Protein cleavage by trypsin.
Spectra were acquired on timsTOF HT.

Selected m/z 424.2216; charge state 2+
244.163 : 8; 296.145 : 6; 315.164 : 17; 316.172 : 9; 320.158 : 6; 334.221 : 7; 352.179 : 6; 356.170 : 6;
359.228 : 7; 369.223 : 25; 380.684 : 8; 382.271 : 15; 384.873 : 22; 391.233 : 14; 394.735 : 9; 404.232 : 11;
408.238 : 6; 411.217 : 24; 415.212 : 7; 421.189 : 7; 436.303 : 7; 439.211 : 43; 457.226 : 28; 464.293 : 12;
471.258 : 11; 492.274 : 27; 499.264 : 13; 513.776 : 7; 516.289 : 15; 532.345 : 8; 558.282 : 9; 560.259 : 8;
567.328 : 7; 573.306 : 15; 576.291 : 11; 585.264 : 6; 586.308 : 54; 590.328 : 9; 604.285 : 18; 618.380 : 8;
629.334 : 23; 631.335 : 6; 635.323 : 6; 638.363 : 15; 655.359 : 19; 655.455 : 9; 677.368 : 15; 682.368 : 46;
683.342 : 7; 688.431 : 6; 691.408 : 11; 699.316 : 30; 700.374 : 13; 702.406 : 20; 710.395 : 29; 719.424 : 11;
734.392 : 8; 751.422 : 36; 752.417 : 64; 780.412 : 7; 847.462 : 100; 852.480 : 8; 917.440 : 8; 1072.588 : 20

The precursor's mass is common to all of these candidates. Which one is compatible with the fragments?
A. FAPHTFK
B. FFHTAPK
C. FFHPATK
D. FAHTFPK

Final answer: D, FAHTFPK.

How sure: near certain
Fragment matches:
244.163  y2 +PK
391.233  y3 +F
492.274  y4 +T
629.334  y5 +H
700.374  y6 +A
356.170  b3 +FAH
457.226  b4 +T
604.285  b5 +F
682.368  y6-H2O
439.211  b4-H2O
683.342  b6-H2O
576.291  a5
415.212  precursor-H2O^2